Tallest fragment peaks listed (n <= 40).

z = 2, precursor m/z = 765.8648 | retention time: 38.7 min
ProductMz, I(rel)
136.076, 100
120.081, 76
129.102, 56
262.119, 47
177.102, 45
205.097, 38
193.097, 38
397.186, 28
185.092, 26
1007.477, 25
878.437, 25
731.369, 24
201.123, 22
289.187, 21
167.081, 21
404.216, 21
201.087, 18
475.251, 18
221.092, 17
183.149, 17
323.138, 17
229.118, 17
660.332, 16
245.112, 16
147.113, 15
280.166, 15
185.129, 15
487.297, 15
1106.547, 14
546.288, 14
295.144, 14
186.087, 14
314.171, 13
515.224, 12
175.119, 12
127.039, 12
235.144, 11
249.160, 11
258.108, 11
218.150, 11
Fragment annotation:
147.113	y1
218.150	y2
289.187	y3
404.216	y4
475.251	y5
546.288	y6
660.332	y7
731.369	y8
878.437	y9
1007.477	y10
1106.547	y11
205.097	b2
262.119	b3
129.102	y1-18
201.123	y2-17
177.102	a2
186.087	internal-AN
193.097	internal-GY-28
221.092	internal-GY
229.118	internal-VE
258.108	internal-AAD
120.081	F immonium
136.076	Y immonium
Candidate sequences:
1) GFGYVEFANAADAAK (confidence 99%)
Calculated mass: 1529.7151 Da | Share of listed intensity explained: 71% | Cleavages seen: 13 of 14 | Residues the ladder does not order: G1-F2

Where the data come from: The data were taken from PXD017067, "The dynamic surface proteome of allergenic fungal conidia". Recorded for this sample: organism: Alternaria alternata; material: resting conidia. Protein digestion was performed with trypsin. Recorded on Q Exactive.